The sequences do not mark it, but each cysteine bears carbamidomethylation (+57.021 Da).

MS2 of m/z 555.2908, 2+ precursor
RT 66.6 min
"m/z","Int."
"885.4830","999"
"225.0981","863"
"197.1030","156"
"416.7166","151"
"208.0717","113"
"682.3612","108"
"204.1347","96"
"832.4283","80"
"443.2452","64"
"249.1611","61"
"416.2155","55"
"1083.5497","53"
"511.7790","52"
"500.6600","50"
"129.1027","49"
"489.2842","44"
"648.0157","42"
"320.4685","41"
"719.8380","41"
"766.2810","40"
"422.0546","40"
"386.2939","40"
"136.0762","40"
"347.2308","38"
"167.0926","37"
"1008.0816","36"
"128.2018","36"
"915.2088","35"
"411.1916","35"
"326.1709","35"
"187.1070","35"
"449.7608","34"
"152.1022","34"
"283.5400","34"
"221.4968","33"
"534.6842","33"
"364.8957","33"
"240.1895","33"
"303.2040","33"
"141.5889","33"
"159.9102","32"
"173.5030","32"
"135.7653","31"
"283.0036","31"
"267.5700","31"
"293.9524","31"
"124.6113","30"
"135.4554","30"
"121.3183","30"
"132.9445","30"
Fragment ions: 204.1347 [y2], 303.2040 [y3], 489.2842 [y4], 885.4830 [y8], 443.2452 [y8++], 511.7790 [y9++], 225.0981 [b2], 129.1027 [y1-H2O], 187.1070 [y2-NH3], 197.1030 [a2], 326.1709 [int. PEV], 682.3612 [int. PEVAWV]
Proposed peptides:
* SHPEVAWVGK	very high, 99%
Modified residues: none; Elemental formula: C51H76N14O14; Monoisotopic mass: 1108.5665 Da; Mass error: +0.5 ppm; Cleavages seen: 5 of 9; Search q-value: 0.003; Source protein: Dihydrolipoyl dehydrogenase, mitochondrial (LPD1, P09624); Location: 386-395; Taxon: Saccharomyces cerevisiae; Precursor neutral mass: 1108.567 Da; Order not shown by the fragments: P3-A6, G9-K10

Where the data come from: Sample species: Saccharomyces cerevisiae. The study maps lysine succinylation of proteins in purified mitochondria of Saccharomyces cerevisiae. Mitoplasts from wild type and an LSC1 deletion strain (succinyl-CoA ligase subunit) were analysed in biological triplicates, with anti-succinyllysine enrichment and a protein background aliquot. Sample conditions: material: mitochondria (mitoplasts); genotype: wild type; extract: anti-succinyllysine enrichment. The peptides result from digestion with trypsin. Instrument: LTQ Orbitrap Elite; fragmentation: HCD.